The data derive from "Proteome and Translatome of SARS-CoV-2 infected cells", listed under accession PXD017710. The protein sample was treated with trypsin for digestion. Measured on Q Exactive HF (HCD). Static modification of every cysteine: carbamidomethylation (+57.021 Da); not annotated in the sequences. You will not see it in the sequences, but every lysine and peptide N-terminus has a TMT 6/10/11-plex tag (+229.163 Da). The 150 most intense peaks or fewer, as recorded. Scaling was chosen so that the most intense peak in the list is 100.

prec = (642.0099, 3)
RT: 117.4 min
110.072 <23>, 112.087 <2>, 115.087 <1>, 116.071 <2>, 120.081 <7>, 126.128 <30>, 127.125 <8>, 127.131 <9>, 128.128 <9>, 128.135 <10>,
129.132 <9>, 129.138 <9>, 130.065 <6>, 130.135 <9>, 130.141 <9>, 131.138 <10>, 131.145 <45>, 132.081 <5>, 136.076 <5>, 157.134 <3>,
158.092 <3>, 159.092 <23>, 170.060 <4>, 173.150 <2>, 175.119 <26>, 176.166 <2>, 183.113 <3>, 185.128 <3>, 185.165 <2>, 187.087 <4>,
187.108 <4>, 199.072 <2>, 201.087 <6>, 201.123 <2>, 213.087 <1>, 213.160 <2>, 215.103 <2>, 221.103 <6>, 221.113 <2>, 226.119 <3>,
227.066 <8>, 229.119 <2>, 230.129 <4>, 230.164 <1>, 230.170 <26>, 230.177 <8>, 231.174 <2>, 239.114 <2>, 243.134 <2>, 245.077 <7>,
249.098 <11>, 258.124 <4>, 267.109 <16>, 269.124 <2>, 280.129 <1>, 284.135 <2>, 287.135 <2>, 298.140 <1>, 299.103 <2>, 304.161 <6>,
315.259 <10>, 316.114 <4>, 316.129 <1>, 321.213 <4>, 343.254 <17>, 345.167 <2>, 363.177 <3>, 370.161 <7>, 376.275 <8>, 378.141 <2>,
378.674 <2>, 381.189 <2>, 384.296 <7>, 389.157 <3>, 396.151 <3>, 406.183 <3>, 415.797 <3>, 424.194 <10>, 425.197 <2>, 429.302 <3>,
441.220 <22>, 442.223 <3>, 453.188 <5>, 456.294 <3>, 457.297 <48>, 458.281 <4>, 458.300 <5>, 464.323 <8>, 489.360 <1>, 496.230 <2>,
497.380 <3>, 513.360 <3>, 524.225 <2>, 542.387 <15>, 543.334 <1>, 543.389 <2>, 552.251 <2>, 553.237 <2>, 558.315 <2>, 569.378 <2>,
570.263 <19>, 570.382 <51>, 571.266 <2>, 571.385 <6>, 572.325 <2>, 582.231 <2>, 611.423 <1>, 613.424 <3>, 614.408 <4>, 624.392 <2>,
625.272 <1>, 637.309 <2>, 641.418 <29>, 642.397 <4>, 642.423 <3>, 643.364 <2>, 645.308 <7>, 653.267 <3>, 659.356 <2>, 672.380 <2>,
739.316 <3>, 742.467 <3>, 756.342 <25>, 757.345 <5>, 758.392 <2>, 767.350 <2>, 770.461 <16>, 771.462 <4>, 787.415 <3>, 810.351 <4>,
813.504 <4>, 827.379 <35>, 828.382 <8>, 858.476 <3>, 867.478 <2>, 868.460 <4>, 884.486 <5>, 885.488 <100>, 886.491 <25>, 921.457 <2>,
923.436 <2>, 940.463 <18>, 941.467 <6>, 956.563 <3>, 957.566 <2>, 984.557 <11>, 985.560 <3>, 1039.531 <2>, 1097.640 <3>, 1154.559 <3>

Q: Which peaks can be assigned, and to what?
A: 110.072 = imm. H, 112.087 = imm. R-NH3, 126.128 = tag reporter, 127.125 = tag reporter, 127.131 = tag reporter, 128.128 = tag reporter, 128.135 = tag reporter, 129.132 = tag reporter, 129.138 = tag reporter, 130.135 = tag reporter, 130.141 = tag reporter, 131.138 = tag reporter, 131.145 = tag reporter, 157.134 = int(LA-CO), 158.092 = y(1)-NH3, 159.092 = imm. W, 175.119 = y(1), 185.128 = int(LA), 185.165 = int(VL-CO), 187.108 = int(DV-CO), 201.087 = int(AE), 213.160 = int(VL), 215.103 = int(DV), 221.113 = y(3)++, 227.066 = int(ED-H2O), 230.129 = int(AW-CO), 230.170 = cleaved tag, 231.174 = cleaved tag 13C, 239.114 = int(EH-CO), 245.077 = int(ED), 249.098 = int(EH-H2O), 258.124 = int(AW), 267.109 = int(EH), 287.135 = y(2)-NH3, 304.161 = y(2), 315.259 = a(1), 316.114 = int(AED), 316.129 = int(WE), 343.254 = b(1), 370.161 = y(5)-NH3++, 378.141 = int(EHE-H2O), 378.674 = y(5)++, 396.151 = int(EHE), 424.194 = y(3)-NH3, 425.197 = y(3)-NH3 13C, 429.302 = a(2), 441.220 = y(3), 442.223 = y(3) 13C, 453.188 = int(WEH), 457.297 = b(2), 458.300 = b(2) 13C, 524.225 = int(AWEH), 542.387 = a(3), 543.389 = a(3) 13C, 552.251 = y(4)-H2O, 553.237 = y(4)-NH3, 570.263 = y(4), 570.382 = b(3), 571.266 = y(4) 13C, 571.385 = b(3) 13C, 582.231 = int(WEHE), 624.392 = b(4)-NH3, 739.316 = y(5)-NH3, 742.467 = a(5), 756.342 = y(5), 757.345 = y(5) 13C, 770.461 = b(5), 771.462 = b(5) 13C, 810.351 = y(6)-NH3, 827.379 = y(6), 828.382 = y(6) 13C, 867.478 = b(6)-H2O, 868.460 = b(6)-NH3, 885.488 = b(6), 886.491 = b(6) 13C, 923.436 = y(7)-NH3, 940.463 = y(7), 941.467 = y(7) 13C, 956.563 = a(7), 957.566 = a(7) 13C, 984.557 = b(7), 985.560 = b(7) 13C, 1039.531 = y(8), 1097.640 = b(8), 1154.559 = y(9)

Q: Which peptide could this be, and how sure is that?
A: {"INLAEDVLAWEHER": "99%"}